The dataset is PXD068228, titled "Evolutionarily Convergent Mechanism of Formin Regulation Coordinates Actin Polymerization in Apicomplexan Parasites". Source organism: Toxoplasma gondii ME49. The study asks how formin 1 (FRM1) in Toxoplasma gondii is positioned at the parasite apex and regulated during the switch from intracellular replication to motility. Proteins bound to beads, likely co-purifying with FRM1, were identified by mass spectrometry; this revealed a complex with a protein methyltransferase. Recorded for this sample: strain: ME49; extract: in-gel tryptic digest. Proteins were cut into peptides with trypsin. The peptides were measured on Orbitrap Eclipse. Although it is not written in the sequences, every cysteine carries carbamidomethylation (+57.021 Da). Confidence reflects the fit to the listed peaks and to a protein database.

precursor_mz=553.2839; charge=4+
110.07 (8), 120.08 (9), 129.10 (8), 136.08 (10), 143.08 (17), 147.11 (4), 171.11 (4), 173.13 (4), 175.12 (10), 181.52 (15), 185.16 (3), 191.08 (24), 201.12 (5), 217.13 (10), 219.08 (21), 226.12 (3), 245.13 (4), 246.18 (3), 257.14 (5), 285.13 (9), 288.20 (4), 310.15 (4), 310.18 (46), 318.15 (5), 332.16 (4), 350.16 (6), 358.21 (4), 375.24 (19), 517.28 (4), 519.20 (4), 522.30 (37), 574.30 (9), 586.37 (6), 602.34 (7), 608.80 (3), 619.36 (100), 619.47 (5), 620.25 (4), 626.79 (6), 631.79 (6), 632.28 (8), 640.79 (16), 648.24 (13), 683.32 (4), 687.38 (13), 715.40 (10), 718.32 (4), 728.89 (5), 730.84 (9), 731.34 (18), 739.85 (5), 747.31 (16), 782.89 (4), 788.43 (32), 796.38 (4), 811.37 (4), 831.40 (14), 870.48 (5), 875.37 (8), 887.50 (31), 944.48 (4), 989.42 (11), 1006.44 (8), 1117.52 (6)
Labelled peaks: {"175.12": "y1", "288.20": "y2", "375.24": "y3", "522.30": "y4", "619.36": "y5", "310.18": "y5 2+", "285.13": "b2", "519.20": "b4", "648.24": "b5", "747.31": "b6", "875.37": "b7", "989.42": "b8", "1117.52": "b9", "640.79": "b10 2+", "739.85": "b12 2+", "796.38": "b13 2+", "358.21": "y3-NH3", "602.34": "y5-NH3", "811.37": "b7-CH4SO", "631.79": "b10-H2O 2+", "632.28": "b10-NH3 2+", "730.84": "b12-H2O 2+", "257.14": "a2", "620.25": "a5", "173.13": "int. SL-CO", "201.12": "int. SL", "217.13": "int. PF-CO", "245.13": "int. PF", "332.16": "int. PFS", "110.07": "imm(H)", "120.08": "imm(F)", "136.08": "imm(Y)"}
Ranking:
#1 HFM[Oxidation]SEVQNKYPTLPFSLR 0.99
Mods: oxidation on M3
Elemental formula: C101H152N26O28S
Theoretical neutral mass: 2209.0990 Da
Precursor mass error: +3.4 ppm
Intensity explained: 58%
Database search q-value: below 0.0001
From protein: Proliferation-associated protein 2G4, putative (TGME49_279390, S8GGC0)
Residues: 343-360